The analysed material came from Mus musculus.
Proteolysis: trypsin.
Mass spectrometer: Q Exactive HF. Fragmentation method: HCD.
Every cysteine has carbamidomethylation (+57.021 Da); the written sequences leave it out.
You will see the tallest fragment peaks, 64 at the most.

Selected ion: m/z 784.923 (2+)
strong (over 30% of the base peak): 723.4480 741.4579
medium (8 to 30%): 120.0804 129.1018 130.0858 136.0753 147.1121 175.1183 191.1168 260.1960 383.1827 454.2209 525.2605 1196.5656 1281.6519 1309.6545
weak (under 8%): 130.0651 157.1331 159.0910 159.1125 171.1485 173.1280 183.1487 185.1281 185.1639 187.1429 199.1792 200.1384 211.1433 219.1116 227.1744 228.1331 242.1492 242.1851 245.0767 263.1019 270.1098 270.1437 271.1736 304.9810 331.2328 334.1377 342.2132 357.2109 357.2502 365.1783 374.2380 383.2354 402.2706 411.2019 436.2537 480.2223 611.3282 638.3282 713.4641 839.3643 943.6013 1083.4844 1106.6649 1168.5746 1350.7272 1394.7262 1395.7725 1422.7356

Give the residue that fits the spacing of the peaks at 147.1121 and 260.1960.
Delta = 113.0839; match: leucine or isoleucine (L/I) (residue mass 113.0841).

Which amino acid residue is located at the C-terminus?
K, that is, lysine.

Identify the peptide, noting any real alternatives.
AFDEYGRPFLIIK
ID confidence: very strong
Other contenders: -

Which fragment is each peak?
147.11: y1
260.20: y2
943.60: y8
1106.66: y9
1350.73: y11
219.11: b2
334.14: b3
839.36: b7
1083.48: b9
1196.57: b10
1309.65: b11
1422.74: b12
129.10: y1-H2O
130.09: y1-NH3
242.19: y2-H2O
191.12: a2
1168.57: a10
1281.65: a11
120.08: imm F
136.08: imm Y

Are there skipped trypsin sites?
There are none.

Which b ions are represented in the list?
b2, b3, b7, b9, b10, b11 and b12.